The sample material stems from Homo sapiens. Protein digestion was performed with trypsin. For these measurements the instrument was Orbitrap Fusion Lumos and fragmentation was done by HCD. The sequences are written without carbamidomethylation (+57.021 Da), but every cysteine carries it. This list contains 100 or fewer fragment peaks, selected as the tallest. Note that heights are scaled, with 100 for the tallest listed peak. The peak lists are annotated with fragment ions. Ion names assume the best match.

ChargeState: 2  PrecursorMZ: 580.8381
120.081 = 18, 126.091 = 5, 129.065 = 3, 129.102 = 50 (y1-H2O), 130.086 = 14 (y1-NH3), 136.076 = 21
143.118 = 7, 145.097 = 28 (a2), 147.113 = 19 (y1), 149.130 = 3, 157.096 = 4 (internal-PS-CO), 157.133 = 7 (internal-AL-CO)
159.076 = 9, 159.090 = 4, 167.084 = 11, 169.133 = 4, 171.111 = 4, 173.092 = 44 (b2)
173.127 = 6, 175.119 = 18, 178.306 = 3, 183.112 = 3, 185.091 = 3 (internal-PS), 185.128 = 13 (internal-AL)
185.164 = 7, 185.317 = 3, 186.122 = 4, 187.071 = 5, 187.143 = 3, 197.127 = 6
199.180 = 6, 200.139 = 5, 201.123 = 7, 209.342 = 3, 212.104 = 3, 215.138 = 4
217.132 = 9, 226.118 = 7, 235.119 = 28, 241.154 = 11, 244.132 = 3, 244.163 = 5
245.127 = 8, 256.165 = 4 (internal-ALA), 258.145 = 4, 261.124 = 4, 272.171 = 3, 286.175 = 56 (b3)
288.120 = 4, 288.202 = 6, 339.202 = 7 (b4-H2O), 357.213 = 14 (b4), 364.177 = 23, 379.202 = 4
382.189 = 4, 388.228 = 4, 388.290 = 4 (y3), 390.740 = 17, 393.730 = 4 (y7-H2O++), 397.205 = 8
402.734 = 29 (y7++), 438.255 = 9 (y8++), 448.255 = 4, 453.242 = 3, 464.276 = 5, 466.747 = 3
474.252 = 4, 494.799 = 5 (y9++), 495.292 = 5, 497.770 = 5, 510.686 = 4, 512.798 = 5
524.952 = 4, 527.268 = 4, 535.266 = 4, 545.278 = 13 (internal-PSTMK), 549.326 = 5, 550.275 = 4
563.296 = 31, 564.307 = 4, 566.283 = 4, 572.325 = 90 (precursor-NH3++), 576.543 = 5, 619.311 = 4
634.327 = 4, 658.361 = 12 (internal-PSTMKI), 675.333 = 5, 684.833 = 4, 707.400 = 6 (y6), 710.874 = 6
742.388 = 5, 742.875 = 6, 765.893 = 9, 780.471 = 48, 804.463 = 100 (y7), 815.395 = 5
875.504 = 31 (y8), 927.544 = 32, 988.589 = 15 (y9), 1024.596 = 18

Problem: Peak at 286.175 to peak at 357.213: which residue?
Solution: The match is alanine (A): gap 71.038, residue mass 71.037.

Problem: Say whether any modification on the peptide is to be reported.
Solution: No, nothing to report.

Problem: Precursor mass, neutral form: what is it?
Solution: Subtract 1.00728 from the m/z and multiply the result by 2: 1159.662 Da.

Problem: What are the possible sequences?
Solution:
* TALAPSTMKIK 0.99

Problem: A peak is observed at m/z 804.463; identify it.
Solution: m/z 804.463, ion y7, the last 7 residues (PSTMKIK), charge 1+.

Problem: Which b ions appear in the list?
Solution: b2, b3 and b4.

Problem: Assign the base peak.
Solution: Ion y7 is the peak at m/z 804.463: the last 7 residues (PSTMKIK), charge 1+.

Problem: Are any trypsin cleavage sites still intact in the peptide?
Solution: The missed-cleavage count is 1, with no cut after K9.